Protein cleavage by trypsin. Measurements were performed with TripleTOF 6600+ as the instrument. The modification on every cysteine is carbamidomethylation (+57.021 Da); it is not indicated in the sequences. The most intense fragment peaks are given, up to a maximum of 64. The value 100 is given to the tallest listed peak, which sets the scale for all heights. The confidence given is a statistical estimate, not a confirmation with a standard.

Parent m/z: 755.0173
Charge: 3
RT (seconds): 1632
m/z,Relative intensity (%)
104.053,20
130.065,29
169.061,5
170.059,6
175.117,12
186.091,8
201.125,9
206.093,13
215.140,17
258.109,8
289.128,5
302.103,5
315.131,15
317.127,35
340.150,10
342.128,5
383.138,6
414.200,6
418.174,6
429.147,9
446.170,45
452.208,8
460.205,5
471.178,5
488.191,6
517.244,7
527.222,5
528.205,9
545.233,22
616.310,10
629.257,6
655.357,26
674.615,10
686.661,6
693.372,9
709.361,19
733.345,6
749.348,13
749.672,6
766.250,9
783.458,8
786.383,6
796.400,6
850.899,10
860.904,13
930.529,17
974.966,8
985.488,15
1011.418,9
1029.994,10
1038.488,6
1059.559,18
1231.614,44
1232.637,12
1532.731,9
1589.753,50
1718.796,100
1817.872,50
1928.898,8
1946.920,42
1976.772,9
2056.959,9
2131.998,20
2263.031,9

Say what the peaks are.
y15 1718.796
y16 1817.872
y14 1589.753
b4 446.170
y10 1231.614
y17 1946.920
b3 317.127
y5 655.357
b5 545.233
M immonium 104.053
y19 2131.998
y12++ 709.361
y8 1059.559
y7 930.529
int GQE 315.131
parent-NH3+++ 749.348
y1 175.117
y10++ 616.310
y15-H2O++ 850.899
b5-NH3 528.205
b4-NH3 429.147
y13 1532.731
y18-H2O 2056.959
parent 2263.031
int QE 258.109
y6 783.458
y17-H2O 1928.898
a5 517.244
int GQEV 414.200
a4 418.174
y14-H2O++ 786.383
b5-H2O 527.222
a3 289.128

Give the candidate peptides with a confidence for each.
MGQEVEGDSVGDEFKGYIFR (confidence 99%)